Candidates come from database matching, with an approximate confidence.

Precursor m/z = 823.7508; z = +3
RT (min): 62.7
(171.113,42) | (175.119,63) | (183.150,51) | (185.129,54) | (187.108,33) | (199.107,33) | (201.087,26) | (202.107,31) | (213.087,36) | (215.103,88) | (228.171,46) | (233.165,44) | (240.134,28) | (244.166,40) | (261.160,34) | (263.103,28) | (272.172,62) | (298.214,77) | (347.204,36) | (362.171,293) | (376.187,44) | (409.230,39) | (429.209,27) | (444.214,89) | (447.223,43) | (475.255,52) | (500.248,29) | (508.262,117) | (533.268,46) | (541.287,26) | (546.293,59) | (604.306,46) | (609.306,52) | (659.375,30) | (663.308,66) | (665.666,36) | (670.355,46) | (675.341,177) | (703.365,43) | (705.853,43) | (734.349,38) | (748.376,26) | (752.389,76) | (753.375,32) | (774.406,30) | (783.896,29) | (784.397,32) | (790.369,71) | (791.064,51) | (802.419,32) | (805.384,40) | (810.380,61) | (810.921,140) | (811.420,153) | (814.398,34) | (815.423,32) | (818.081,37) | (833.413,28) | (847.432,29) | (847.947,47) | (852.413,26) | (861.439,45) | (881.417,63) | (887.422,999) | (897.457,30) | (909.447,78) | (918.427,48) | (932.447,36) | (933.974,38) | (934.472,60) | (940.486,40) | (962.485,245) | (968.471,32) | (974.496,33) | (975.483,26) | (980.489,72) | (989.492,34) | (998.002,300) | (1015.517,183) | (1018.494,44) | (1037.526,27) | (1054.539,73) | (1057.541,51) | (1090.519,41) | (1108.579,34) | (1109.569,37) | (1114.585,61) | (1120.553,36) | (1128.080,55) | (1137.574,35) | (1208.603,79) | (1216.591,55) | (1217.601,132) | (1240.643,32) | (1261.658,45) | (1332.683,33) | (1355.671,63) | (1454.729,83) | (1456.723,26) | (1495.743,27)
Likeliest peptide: VDFLAGGDKAYAFVKPDAAGEATR
Reliability: 99%
Calculated monoisotopic mass: 2468.2336 Da
Explained intensity: 63%
Bond coverage: 19 of 23
Protein: Uncharacterized protein (Esi_0003_0047, D7FVV2)
Position in protein: 96-119
Precursor neutral mass: 2468.231 Da
Residues whose order the peaks leave open: V1-D2, G7-D8, G20-E21, A22-T23
Fragment annotation: y1 175.119, int. LA 185.129, a2 187.108, int. EA 201.087, int. PD 213.087, b2 215.103, int. VK 228.171, int. FL-CO 233.165, int. FL 261.160, int. DF 263.103, y3 347.204, b3 362.171, int. DFL 376.187, y9^2 444.214, int. DFLA 447.223, b4 475.255, y10^2 508.262, y5 533.268, b5 546.293, y6 604.306, y7 675.341, y21^3 703.365, y14^2 748.376, y22^3 752.389, y15^2 783.896, y15^2 iso1 784.397, y8 790.369, precursor-NH3^3 818.081, y16^2 847.947, y9 887.422, y18^2 933.974, y18^2 iso1 934.472, y19^2 962.485, b10 974.496, y20-NH3^2 989.492, y20^2 998.002, y10 1015.517, y21^2 1054.539, y11 1114.585, y22^2 1128.080, b12 1208.603, y12 1261.658, y13 1332.683, b13 1355.671, b14 1454.729, y14 1495.743

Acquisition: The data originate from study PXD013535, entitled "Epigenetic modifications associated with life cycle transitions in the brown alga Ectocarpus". Sample organism: Ectocarpus siliculosus. Experimental condition: strain: Ec32; material: histones from isolated nuclei; extract: acid-extracted histones, SDS-PAGE gel band, protease digest. The enzyme used for digestion was trypsin. Fragmentation by HCD; spectra measured on Q Exactive HF-X.